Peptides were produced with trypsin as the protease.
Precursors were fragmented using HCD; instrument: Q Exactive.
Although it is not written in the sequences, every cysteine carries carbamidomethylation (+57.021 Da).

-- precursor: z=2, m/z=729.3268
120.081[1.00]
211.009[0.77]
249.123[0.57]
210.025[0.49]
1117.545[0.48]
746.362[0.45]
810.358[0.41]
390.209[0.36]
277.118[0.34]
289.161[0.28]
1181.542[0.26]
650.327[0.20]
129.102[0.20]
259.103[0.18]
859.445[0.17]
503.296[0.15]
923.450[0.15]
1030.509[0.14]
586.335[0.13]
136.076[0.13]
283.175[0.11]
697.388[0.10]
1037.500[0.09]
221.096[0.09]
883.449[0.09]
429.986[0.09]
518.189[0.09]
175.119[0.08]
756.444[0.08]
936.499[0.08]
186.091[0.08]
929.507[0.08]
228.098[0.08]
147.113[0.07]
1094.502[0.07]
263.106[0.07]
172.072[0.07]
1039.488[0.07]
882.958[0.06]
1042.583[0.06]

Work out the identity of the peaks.
y1 +R 175.119, y3 +GG 289.161, y4 +T 390.209, y5 +I 503.296, y6 +M[+15.9949] 650.327, y7 +C 810.358, y8 +L 923.450, y9 +N 1037.500, y10 +G 1094.502, y11 +S 1181.542, b2 +FE 277.118, y6-CH4SO 586.335, y7-CH4SO 746.362, y8-CH4SO 859.445, y10-CH4SO 1030.509, y11-CH4SO 1117.545, b2-H2O 259.103, b5-NH3 518.189, a2 249.123, internal-GN 172.072, Imm-F 120.081

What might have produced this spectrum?
FESGNLCM[+15.9949]ITGGR
Posterior probability: 99%

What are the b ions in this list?
b2.

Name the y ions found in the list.
y1, y3, y4, y5, y6, y7, y8, y9, y10 and y11.

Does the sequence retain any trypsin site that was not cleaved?
No site was missed.